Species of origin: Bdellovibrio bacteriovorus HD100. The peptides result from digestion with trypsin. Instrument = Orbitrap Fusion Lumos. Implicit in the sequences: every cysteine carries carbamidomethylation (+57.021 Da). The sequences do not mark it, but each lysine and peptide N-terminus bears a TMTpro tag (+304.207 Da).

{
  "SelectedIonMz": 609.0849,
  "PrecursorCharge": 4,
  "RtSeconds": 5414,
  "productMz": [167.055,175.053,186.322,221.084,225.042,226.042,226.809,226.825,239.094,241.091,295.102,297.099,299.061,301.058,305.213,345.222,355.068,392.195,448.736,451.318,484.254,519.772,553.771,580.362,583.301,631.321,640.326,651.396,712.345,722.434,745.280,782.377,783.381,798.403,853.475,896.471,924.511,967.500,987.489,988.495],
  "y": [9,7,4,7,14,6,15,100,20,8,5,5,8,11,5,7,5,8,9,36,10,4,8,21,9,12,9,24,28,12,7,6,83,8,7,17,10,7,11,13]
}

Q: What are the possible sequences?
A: YDEALAAGTTLVAMAAEK
P(correct): 0.99
Competing matches: -

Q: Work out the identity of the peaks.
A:
305.21	intact tag
451.32	y1
580.36	y2
583.30	b2
651.40	y3
712.35	b3
722.43	y4
783.38	b4
853.48	y5
896.47	b5
924.51	y6
967.50	b6

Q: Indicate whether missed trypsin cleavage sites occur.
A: None.

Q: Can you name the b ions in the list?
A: b2, b3, b4, b5 and b6.